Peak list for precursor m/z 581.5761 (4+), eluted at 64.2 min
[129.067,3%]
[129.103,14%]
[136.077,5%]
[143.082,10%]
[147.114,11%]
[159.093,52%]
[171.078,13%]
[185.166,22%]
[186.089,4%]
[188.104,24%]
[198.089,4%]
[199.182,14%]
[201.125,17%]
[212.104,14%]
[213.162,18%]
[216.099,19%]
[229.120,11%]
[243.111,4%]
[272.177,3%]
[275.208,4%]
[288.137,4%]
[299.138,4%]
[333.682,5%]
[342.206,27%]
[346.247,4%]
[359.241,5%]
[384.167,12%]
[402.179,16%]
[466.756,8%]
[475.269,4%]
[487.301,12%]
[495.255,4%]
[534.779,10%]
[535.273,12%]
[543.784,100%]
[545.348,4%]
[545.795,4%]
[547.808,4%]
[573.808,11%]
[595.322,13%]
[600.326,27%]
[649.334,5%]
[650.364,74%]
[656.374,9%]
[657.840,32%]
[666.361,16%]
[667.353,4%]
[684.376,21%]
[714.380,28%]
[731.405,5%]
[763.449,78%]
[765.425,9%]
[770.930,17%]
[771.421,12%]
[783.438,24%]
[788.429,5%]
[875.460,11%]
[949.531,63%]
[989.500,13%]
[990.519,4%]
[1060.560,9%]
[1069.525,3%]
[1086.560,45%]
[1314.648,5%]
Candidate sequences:
- LVGQGASAVLLDLPNSGGEAQAKK (secure)
Modified residues: none | Chemical formula: C100H171N29O34 | Explained intensity: 58% | Bond coverage: 15 of 23 | Protein's organism: Homo sapiens | Order not shown by the fragments: L1-V2, G3-A8, G18-E19, A20-Q21
Annotation: 129.067: internal GA | 129.103: y1-H2O | 147.114: y1 | 185.166: a2 | 186.089: internal GQ | 198.089: internal GAS-H2O | 201.125: internal LD-CO | 212.104: internal PN | 213.162: b2 | 216.099: internal GAS | 229.120: internal LD | 243.111: internal GQG | 275.208: y2 | 299.138: internal PNS | 342.206: internal LLD | 346.247: y3 | 495.255: y10²⁺ | 534.779: y11-H2O²⁺ | 535.273: y11-NH3²⁺ | 543.784: y11²⁺ | 545.348: y5 | 595.322: b7-H2O | 600.326: y12²⁺ | 649.334: y13-NH3²⁺ | 656.374: y6-H2O | 657.840: y13²⁺ | 666.361: b8-H2O | 667.353: b8-NH3 | 684.376: b8 | 714.380: y14²⁺ | 731.405: y7 | 765.425: b9-H2O | 770.930: y15²⁺ | 783.438: b9 | 788.429: y8 | 875.460: y9 | 989.500: y10 | 1069.525: y11-NH3 | 1086.560: y11 | 1314.648: y13

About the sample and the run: The analysed material came from Homo sapiens. Sample details: extract: whole proteome; method: triplex SILAC (light/medium/heavy), basic reversed-phase fractionation, Q Exactive; silac mix: light DMSO, medium lenalidomide 1 uM, heavy lenalidomide 10 uM; fraction: 17. Protein digestion was performed with trypsin. Fragmentation type: HCD.